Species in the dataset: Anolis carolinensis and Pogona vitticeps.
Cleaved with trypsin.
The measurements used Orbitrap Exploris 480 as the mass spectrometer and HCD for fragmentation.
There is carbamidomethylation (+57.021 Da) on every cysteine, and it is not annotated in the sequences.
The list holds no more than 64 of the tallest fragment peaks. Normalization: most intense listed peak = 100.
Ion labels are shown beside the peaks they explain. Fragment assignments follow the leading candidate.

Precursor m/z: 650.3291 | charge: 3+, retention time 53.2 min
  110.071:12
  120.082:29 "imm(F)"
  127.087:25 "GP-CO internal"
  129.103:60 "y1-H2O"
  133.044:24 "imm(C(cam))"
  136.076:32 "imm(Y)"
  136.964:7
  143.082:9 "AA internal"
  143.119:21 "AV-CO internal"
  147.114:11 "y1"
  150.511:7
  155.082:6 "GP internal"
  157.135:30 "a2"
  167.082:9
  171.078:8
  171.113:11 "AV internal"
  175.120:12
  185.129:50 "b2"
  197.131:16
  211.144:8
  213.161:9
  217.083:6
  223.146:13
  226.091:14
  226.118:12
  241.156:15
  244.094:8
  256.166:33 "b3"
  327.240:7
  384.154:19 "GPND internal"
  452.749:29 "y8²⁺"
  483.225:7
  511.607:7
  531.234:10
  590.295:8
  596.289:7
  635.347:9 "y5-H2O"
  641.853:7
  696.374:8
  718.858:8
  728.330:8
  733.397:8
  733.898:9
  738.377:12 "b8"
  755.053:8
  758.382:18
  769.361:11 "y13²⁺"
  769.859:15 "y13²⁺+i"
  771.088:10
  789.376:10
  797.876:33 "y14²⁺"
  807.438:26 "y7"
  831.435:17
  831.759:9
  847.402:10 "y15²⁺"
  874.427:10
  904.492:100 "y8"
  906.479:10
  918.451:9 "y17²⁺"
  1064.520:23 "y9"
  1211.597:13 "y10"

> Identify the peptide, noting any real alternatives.
IAAVGPNDFCPPGYNTKK
Probability: 0.99

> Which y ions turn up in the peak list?
y1, y7, y8, y9, y10, y13, y14, y15 and y17.

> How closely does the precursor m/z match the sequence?
Referenced to the computed m/z of 650.3244, the error is +7.3 ppm.

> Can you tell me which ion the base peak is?
What appears at m/z 904.492 is y8, namely the last 8 residues (PPGYNTKK), charge 1+.

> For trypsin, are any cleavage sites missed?
The peptide has 1, after K17.